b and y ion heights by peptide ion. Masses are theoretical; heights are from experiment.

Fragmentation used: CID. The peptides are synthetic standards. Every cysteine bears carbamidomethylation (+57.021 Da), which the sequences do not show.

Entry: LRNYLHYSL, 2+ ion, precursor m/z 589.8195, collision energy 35
[
480.756 (100) b7²⁺
524.272 (84) b8²⁺
399.224 (75) b6²⁺
797.442 (59) b6
660.383 (43) b5
519.256 (16) y4
533.277 (11) y8²⁺
382.197 (8) y3
632.340 (6) y5
547.299 (5) b4
960.505 (4) b7
219.134 (3) y2
384.235 (2) b3
909.446 (2) y7
270.192 (1) b2
330.695 (1) b5²⁺
]

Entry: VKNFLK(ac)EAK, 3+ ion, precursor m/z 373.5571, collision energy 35
[
517.298 (100) y4
510.298 (76) y8²⁺
301.687 (23) b5²⁺
347.193 (17) y3
218.150 (14) y2
446.250 (12) y7²⁺
451.261 (12) b7²⁺
259.153 (11) y4²⁺
489.282 (11) b4
315.695 (9) y5²⁺
602.366 (6) b5
386.739 (4) b6²⁺
630.382 (4) y5
147.113 (3) y1
228.171 (3) b2
389.229 (3) y6²⁺
486.779 (3) b8²⁺
342.214 (1) b3
772.472 (1) b6
]

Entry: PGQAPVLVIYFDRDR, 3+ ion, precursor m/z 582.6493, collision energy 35
[
696.885 (100) y11²⁺
824.944 (81) y14²⁺
732.404 (65) y12²⁺
796.433 (48) y13²⁺
283.140 (14) b3
786.414 (14) b14²⁺
354.177 (11) b4
223.627 (6) y3²⁺
561.274 (4) y4
175.119 (3) y1
446.247 (3) y3
492.749 (3) y7²⁺
542.283 (3) y8²⁺
598.825 (3) y9²⁺
550.298 (2) b6
648.359 (2) y10²⁺
762.451 (2) b8
1300.694 (2) b12
436.206 (1) y6²⁺
663.382 (1) b7
]

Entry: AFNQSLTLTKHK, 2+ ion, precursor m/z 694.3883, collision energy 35
[
585.336 (100) y10²⁺
927.562 (88) y8
727.446 (62) y6
513.314 (50) y4
548.246 (50) b5
626.398 (44) y5
661.330 (44) b6
840.530 (44) y7
658.870 (38) y11²⁺
284.172 (31) y2
621.336 (31) b11²⁺
412.267 (25) y3
875.462 (19) b8
1055.621 (19) y9
1104.605 (19) b10
1169.664 (19) y10
333.156 (12) b3
461.214 (12) b4
552.806 (12) b10²⁺
976.510 (12) b9
219.113 (6) b2
1241.664 (6) b11
]

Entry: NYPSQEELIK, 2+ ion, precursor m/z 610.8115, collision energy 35
[
943.509 (100) y8
472.258 (59) y8²⁺
278.114 (23) b2
553.790 (7) y9²⁺
846.457 (3) y7
375.166 (2) b3
631.366 (2) y5
1074.510 (2) b9
502.324 (1) y4
759.425 (1) y6
]

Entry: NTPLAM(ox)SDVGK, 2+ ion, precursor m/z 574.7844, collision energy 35
[
467.239 (100) y9²⁺
933.471 (39) y9
216.098 (8) b2
723.334 (4) y7
517.763 (3) y10²⁺
303.203 (2) y3
652.297 (2) y6
505.262 (1) y5
836.418 (1) y8
945.435 (1) b9
]

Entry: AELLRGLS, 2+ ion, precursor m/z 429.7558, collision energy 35
[
658.425 (100) y6
201.087 (58) b2
377.235 (55) b7²⁺
545.341 (47) y5
753.462 (44) b7
329.716 (28) y6²⁺
314.171 (27) b3
583.356 (15) b5
640.378 (12) b6
394.237 (7) y7²⁺
276.155 (4) y3
320.692 (3) b6²⁺
787.467 (2) y7
219.134 (1) y2
]

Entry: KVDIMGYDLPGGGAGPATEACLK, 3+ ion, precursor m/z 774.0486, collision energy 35
[
643.314 (100) y14²⁺
889.445 (44) y8
716.350 (41) b15²⁺
1035.518 (38) b9
946.466 (35) y9
687.840 (30) b14²⁺
445.226 (26) y8²⁺
644.344 (23) b6
721.355 (15) y6
473.737 (13) y9²⁺
699.856 (11) y15²⁺
764.877 (11) b16²⁺
620.307 (10) y5
757.369 (9) y16²⁺
491.265 (8) y4
850.919 (8) b18²⁺
1374.672 (8) b14
800.395 (7) b17²⁺
922.434 (7) b8
1087.516 (7) b22²⁺
1431.694 (7) b15
537.766 (6) y11²⁺
652.321 (6) b13²⁺
792.392 (6) y7
807.407 (6) b7
915.441 (6) b19²⁺
1017.503 (6) y10
566.789 (5) b10²⁺
867.412 (5) y18²⁺
950.959 (5) b20²⁺
420.228 (4) y3
456.282 (4) b4
509.255 (4) y10²⁺
587.322 (4) b5
1074.525 (4) y11
1188.568 (4) y13
1189.592 (4) b11
932.932 (3) y19²⁺
1030.974 (3) b21²⁺
1131.546 (3) y12
1246.614 (3) b12
1285.620 (3) y14
1303.635 (3) b13
623.810 (2) b12²⁺
838.901 (2) y17²⁺
989.474 (2) y20²⁺
1132.571 (2) b10
461.721 (1) b8²⁺
1046.988 (1) y21²⁺
]

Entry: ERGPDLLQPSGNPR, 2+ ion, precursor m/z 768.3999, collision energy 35
[
981.548 (100) y9
703.879 (68) y13²⁺
555.252 (58) b5
627.321 (26) y6
1250.649 (16) y12
909.479 (15) b8
868.464 (9) y8
1264.628 (9) b12
755.379 (6) y7
286.151 (4) b2
1193.627 (4) y11
272.172 (3) y2
668.336 (3) b6
781.420 (3) b7
443.236 (2) y4
1093.564 (2) b10
1150.585 (2) b11
1361.681 (2) b13
343.172 (1) b3
597.317 (1) y11²⁺
]

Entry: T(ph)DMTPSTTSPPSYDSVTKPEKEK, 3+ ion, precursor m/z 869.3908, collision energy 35
[
1039.518 (100) y19²⁺
1090.042 (41) y20²⁺
802.912 (38) y14²⁺
896.952 (18) y16²⁺
846.428 (15) y15²⁺
947.476 (11) y17²⁺
990.992 (8) y18²⁺
529.136 (5) b4
428.089 (4) b3
754.386 (4) y13²⁺
859.488 (4) y7
523.298 (3) y9²⁺
630.346 (3) y5
1155.562 (3) y21²⁺
430.248 (2) y7²⁺
580.812 (2) y10²⁺
626.189 (2) b5
705.859 (2) y12²⁺
758.441 (2) y6
814.269 (2) b7
1037.440 (2) b19²⁺
404.250 (1) y3
662.343 (1) y11²⁺
713.221 (1) b6
915.317 (1) b8
1002.349 (1) b9
1045.589 (1) y9
]